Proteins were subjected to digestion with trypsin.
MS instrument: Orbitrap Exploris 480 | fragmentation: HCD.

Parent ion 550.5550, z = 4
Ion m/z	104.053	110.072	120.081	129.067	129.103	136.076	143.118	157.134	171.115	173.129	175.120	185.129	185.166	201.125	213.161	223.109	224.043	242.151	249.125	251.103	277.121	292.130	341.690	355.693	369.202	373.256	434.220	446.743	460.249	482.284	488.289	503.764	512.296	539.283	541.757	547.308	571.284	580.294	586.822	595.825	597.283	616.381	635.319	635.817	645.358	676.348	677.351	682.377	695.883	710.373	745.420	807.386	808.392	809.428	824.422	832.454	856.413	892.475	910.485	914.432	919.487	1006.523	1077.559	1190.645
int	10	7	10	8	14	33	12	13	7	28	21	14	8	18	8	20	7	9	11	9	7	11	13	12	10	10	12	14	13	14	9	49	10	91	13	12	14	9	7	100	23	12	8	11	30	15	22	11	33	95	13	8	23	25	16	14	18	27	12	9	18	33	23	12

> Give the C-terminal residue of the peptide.
R, that is, arginine.

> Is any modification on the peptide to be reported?
Yes, as follows: oxidation on M3.

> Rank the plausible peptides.
IAM(+15.99)HAGIVTVLASSSEKDVVR (confident, 99%)

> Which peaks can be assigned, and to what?
104.053 Imm-M; 110.072 Imm-H; 129.067 int AG; 143.118 int GI-CO; 157.134 a2; 171.115 int GI; 173.129 int VT-CO; 175.120 y1; 185.129 b2; 185.166 int IV-CO; 201.125 int VT; 213.161 int IV; 242.151 int AGI; 373.256 y3; 446.743 b9-H2O²⁺; 460.249 y8²⁺; 488.289 y4; 503.764 y9²⁺; 539.283 y10²⁺; 586.822 y11-H2O²⁺; 595.825 y11²⁺; 597.283 b6; 616.381 y5; 645.358 y12²⁺; 682.377 a7; 695.883 y13²⁺; 710.373 b7; 745.420 y6; 809.428 b8; 832.454 y7; 892.475 b9-H2O; 910.485 b9; 919.487 y8; 1006.523 y9; 1077.559 y10; 1190.645 y11

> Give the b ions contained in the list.
b2, b6, b7, b8 and b9.

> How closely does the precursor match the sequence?
We calculate m/z 550.5505, so the error is +8.2 ppm.

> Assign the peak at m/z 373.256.
The annotation at m/z 373.256 is y3, which stands for the last 3 residues (VVR), charge 1+.